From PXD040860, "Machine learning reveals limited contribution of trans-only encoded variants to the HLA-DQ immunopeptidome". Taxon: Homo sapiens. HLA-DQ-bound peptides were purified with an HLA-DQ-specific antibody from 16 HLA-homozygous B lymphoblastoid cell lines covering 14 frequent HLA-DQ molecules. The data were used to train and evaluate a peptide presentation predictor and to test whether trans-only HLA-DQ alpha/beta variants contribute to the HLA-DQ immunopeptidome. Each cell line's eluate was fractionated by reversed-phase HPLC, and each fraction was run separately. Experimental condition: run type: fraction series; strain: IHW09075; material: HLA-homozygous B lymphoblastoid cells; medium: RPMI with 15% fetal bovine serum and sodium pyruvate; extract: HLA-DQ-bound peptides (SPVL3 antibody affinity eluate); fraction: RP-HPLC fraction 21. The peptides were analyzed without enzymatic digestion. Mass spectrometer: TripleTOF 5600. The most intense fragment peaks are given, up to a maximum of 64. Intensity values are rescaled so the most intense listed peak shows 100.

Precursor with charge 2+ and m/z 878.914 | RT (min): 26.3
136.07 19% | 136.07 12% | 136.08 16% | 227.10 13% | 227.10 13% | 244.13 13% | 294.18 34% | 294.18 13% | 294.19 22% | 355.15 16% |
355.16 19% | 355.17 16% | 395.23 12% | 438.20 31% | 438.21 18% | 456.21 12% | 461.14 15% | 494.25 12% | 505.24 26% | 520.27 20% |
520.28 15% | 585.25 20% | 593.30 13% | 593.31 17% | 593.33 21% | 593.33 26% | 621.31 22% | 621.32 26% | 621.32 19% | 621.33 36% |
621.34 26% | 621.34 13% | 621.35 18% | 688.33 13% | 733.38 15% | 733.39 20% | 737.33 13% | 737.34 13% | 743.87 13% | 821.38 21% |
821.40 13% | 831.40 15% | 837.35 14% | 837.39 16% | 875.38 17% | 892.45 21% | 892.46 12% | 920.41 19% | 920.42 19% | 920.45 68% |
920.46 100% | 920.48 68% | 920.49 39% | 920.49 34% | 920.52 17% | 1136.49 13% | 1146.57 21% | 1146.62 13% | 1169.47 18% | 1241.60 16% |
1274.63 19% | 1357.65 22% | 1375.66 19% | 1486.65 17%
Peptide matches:
  TPEPPVPCVPEQTEYA: 0.90
Theoretical neutral mass: 1755.8026 Da; Matched intensity: 21%; Bond coverage: 6 of 15; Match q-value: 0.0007; Observed mass: 1755.813 Da
Fragment assignments: y7 = 837.35, y10 = 1136.49, b6 = 621.32, b8 = 821.38, b9 = 920.45, b11 = 1146.57, b12 = 1274.63, b13 = 1375.66, b13-H2O = 1357.65, b14-H2O = 1486.65, a6 = 593.33, a9 = 892.46, imm(Y) = 136.08